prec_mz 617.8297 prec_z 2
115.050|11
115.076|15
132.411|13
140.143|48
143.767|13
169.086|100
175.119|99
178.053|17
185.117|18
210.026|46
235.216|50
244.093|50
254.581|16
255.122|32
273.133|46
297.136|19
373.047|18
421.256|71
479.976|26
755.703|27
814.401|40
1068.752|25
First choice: GGEISVRDFVR, 90%
Monoisotopic mass: 1233.6466 Da
Precursor error: -1.4 ppm
Bond coverage: 4 of 10
Neutral mass: 1233.645 Da
Peak labels:
y1+: 175.119
y3+: 421.256
b3+: 244.093
b8+: 814.401
b2+: 115.050

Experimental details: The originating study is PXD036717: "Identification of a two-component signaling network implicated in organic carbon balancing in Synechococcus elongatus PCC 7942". This sample is of Synechococcus elongatus PCC 7942 = FACHB-805 origin. Conditions of this sample: strain: PCC 7942; material: cells; genotype: sucrose export strain (CscB-SPS); extract: streptavidin-enriched biotinylated proteins; comparison: RpaA-APEX2 bait versus parent strain without fusion. Enzyme used for proteolysis: trypsin. Source instrument: Q Exactive. The peak lists were processed by MaxQuant, which moves fragments of known charge to their 1+ m/z.